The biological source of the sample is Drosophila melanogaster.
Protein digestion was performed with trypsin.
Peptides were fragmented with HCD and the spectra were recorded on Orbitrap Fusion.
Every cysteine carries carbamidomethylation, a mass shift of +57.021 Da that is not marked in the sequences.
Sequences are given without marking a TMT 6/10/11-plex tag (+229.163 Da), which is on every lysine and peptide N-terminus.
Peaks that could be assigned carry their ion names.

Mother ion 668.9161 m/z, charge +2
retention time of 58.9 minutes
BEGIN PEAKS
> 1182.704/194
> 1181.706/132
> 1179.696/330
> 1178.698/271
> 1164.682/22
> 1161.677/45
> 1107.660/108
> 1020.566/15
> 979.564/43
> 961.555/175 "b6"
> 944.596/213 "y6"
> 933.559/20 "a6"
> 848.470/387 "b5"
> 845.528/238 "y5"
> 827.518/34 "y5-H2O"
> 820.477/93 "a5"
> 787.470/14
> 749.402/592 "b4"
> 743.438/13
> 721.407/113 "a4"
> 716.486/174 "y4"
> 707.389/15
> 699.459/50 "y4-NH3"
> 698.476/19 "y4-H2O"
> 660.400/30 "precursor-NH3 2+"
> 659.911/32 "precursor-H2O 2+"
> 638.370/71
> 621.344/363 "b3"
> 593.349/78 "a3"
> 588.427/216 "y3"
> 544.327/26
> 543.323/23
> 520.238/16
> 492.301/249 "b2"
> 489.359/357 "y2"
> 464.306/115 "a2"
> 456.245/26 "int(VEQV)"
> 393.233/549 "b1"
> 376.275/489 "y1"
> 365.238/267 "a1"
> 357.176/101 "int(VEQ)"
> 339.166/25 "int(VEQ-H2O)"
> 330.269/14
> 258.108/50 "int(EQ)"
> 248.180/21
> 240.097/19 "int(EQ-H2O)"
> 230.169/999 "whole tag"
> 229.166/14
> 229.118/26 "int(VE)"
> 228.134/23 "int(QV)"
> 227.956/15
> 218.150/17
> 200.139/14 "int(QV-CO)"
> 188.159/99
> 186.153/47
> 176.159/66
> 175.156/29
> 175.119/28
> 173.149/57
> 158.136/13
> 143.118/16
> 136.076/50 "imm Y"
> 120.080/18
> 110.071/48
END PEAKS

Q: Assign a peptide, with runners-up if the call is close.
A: YVEQVIK (prob. 0.99)

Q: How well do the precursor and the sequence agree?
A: Referenced to the computed m/z of 668.9157, the error is +0.6 ppm.

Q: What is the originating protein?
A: Multifunctional protein r (r, P05990), residues 469 to 475.

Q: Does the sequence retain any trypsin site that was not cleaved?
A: None present.

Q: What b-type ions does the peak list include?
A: b1, b2, b3, b4, b5 and b6.